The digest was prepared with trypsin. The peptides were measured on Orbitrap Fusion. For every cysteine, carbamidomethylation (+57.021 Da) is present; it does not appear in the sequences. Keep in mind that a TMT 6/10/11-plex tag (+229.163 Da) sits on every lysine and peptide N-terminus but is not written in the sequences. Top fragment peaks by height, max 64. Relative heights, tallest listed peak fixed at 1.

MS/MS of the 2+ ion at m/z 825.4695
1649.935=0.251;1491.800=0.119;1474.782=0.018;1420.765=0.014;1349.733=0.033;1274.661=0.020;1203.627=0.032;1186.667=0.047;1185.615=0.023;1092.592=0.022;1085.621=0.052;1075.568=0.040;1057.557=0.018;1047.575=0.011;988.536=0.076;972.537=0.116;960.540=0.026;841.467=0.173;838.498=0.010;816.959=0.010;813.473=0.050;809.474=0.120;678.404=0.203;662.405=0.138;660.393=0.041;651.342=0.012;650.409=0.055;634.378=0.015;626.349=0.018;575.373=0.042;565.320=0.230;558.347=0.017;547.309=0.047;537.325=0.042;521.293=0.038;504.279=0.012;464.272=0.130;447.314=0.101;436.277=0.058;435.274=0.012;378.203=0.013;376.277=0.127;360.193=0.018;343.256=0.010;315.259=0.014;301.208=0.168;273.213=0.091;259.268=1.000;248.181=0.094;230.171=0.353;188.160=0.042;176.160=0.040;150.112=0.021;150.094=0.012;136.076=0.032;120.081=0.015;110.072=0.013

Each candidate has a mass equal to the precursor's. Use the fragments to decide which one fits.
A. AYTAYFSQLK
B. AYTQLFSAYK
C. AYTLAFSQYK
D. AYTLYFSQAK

The answer is D, AYTLYFSQAK. The number of matched b and y ions is 8 for A, 8 for B, 10 for C and 18 for D.

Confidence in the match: 0.99
Assignments:
  230.171 cleaved tag
  1649.935 precursor
  565.320 b3
  678.404 b4
  841.467 b5
  301.208 b1
  662.405 y4
  464.272 b2
  376.277 y1
  809.474 y5
  972.537 y6
  447.314 y2
  273.213 a1
  988.536 b6
  436.277 a2
  650.409 a4
  1085.621 y7
  813.473 a5
  547.309 b3-H2O
  1186.667 y8
  537.325 a3
  575.373 y3
  660.393 b4-H2O
  1075.568 b7
  1349.733 y9
  1203.627 b8
  136.076 imm. Y
  960.540 a6
  1185.615 b8-H2O
  1274.661 b9
  1057.557 b7-H2O
  360.193 YTL-H2O internal
  558.347 y3-NH3
  120.081 imm. F
  378.203 YTL internal
  1047.575 a7
  816.959 precursor-NH3²⁺